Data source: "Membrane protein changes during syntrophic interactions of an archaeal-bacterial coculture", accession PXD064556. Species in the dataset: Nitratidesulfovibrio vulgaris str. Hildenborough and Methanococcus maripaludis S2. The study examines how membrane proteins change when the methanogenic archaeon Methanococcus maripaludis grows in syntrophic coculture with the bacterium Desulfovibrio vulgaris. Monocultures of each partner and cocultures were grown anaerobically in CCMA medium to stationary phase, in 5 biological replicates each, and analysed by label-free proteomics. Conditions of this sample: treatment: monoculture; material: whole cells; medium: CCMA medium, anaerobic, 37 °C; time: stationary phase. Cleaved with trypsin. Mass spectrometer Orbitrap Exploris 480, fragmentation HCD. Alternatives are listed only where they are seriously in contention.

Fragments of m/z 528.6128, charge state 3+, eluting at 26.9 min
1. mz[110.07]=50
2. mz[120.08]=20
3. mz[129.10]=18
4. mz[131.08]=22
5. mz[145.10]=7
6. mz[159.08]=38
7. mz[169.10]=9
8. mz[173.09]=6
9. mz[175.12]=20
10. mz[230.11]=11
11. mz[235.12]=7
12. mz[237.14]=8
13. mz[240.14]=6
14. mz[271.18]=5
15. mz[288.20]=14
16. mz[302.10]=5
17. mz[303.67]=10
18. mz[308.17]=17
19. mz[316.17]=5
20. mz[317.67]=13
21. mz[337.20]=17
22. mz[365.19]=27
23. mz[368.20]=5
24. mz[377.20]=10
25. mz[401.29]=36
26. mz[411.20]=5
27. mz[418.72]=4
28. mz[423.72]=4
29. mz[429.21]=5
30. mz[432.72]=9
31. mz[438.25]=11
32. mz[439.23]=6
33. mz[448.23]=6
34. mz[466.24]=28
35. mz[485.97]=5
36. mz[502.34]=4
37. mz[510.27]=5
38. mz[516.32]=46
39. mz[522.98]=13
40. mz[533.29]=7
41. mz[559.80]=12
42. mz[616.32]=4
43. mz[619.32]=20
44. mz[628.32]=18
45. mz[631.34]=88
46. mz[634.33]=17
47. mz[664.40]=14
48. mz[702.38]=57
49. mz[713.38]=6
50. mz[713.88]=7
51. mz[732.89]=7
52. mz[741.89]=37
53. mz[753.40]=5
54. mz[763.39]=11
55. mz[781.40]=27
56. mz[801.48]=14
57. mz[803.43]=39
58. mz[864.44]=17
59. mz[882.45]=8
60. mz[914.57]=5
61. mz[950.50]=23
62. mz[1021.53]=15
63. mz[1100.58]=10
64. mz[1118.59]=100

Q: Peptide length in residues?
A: 15 amino acid residues.

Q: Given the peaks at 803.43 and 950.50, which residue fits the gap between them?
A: The step is 147.07; phenylalanine (F) has residue mass 147.07 and matches it.

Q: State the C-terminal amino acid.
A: Arginine (R)

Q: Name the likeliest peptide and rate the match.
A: TGAVHPAFTADDLIR, 99%

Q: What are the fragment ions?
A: 110.07 (imm(H)), 120.08 (imm(F)), 131.08 (a2), 145.10 (int TA-CO), 159.08 (b2), 169.10 (int PA), 173.09 (int TA), 175.12 (y1), 230.11 (b3), 235.12 (int HP), 237.14 (int VH), 271.18 (y2-NH3), 288.20 (y2), 302.10 (int ADD), 308.17 (int AVH), 316.17 (int PAF), 317.67 (b7²⁺), 365.19 (int GAVH), 401.29 (y3), 432.72 (b9-H2O²⁺), 438.25 (a5), 448.23 (b5-H2O), 466.24 (b5), 516.32 (y4), 559.80 (y10²⁺), 616.32 (b7-H2O), 619.32 (y11-H2O²⁺), 628.32 (y11²⁺), 631.34 (y5), 634.33 (b7), 702.38 (y6), 713.38 (y13²⁺), 713.88 (y13²⁺ 13C), 732.89 (y14-H2O²⁺), 741.89 (y14²⁺), 763.39 (b8-H2O), 781.40 (b8), 803.43 (y7), 864.44 (b9-H2O), 882.45 (b9), 950.50 (y8), 1021.53 (y9), 1100.58 (y10-H2O), 1118.59 (y10)

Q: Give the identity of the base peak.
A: What appears at m/z 1118.59 is y10, namely the last 10 residues (PAFTADDLIR), charge 1+.

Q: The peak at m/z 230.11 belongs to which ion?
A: The m/z 230.11 peak is b3, meaning the first 3 residues (TGA), charge 1+.

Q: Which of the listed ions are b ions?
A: b2, b3, b5, b7, b8 and b9.

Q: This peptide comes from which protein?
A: Glutamyl-tRNA(Gln) amidotransferase subunit D (gatD, P61400, Methanococcus maripaludis), residues 93 to 107.